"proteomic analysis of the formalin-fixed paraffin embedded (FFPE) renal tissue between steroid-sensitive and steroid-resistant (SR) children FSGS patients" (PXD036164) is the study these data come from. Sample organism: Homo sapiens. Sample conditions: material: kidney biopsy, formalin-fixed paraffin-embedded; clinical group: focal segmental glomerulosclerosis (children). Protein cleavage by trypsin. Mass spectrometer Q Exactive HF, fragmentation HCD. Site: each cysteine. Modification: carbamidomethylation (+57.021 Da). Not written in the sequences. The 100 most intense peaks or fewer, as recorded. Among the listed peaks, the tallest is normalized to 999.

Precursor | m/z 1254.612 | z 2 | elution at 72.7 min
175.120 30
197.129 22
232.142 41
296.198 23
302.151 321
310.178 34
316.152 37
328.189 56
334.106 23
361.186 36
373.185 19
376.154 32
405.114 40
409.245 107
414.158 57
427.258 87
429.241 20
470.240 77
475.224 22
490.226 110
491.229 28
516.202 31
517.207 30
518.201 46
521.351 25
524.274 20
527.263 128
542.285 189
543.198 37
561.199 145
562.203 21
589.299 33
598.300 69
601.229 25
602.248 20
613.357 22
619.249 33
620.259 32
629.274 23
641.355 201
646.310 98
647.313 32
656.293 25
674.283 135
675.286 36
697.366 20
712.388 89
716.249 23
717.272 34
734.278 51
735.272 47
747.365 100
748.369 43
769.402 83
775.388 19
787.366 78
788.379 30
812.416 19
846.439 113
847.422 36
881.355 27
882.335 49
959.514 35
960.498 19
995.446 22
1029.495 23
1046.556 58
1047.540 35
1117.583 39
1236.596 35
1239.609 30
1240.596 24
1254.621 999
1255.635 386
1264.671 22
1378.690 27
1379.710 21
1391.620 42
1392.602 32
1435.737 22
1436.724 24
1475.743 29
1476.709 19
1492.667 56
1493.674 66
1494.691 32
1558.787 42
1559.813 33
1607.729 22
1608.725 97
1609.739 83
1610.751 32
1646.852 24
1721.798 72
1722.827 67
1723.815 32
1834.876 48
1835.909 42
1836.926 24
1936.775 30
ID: [Formyl]-QAADM[Oxidation]ILLDDNFASIVTGVEEGR
Confidence: 90%
Modified residues: formylation on the N-terminus and oxidation on M5
Elemental formula: C106H170N28O40S
Calculated monoisotopic mass: 2507.1850 Da
Backbone bonds with an ion: 18 of 22
Precursor neutral mass: 2507.209 Da
Stretches of unproven order: Q1-D4
Assignments: 175.12: y1, 232.14: y2, 334.11: ADM[Oxidation] internal, 361.19: y3, 376.15: DM[Oxidation]I internal, 414.16: b4, 490.23: y4, 491.23: y4 13C, 543.20: b5-18, 561.20: b5, 562.20: b5 13C, 589.30: y5, 646.31: y6, 647.31: y6 13C, 674.28: b6, 675.29: b6 13C, 747.37: y7, 748.37: y7 13C, 787.37: b7, 846.44: y8, 959.51: y9, 1046.56: y10, 1117.58: y11, 1264.67: y12, 1378.69: y13, 1391.62: b12, 1475.74: y14-18, 1476.71: y14-17, 1608.73: y15, 1609.74: y15 13C, 1610.75: y15 13C2